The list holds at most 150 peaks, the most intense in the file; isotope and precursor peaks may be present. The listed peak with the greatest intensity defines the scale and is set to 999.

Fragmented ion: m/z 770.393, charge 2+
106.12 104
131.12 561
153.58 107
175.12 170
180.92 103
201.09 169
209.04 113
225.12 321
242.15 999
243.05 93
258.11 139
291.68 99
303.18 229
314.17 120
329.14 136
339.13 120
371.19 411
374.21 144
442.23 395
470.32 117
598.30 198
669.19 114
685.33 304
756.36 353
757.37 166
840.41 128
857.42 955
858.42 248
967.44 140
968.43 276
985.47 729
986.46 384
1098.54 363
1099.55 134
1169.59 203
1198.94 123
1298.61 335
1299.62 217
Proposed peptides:
1. LQEALQTASSHAQR (very strong)
Formula: C63H106N22O23 | Calculated monoisotopic mass: 1538.7801 Da | Intensity explained: 62% | Backbone bonds with an ion: 11 of 13 | From protein: Chaperone protein ClpB (clpB, A0A0K2GCG7) | Location: 10-23 | Taxon: Nitrospira moscoviensis | Observed mass: 1538.771 Da
Marked peaks: 175.12 y1+; 201.09 int. EA; 225.12 b2-NH3+; 242.15 b2+; 303.18 y2+; 314.17 int. EAL; 329.14 int. QEA; 371.19 b3+; 374.21 y3+; 442.23 b4+; 598.30 y5+; 685.33 y6+; 756.36 y7+; 757.37 y7+ iso1; 857.42 y8+; 858.42 y8+ iso1; 985.47 y9+; 1169.59 y11+

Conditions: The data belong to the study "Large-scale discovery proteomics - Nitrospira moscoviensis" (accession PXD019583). The sample was prepared from Nitrospira moscoviensis. Sample details: run type: fraction series; strain: M-1; genome: NZ_CP011801.1; material: cells; medium: NOB mineral salts medium with nitrite; setting: membrane bioreactor, steady state; extract: soluble protein fraction, high pH reversed-phase fractionated; fraction: high pH fraction 8. Cleaved with trypsin. The instrument in this experiment was Q Exactive.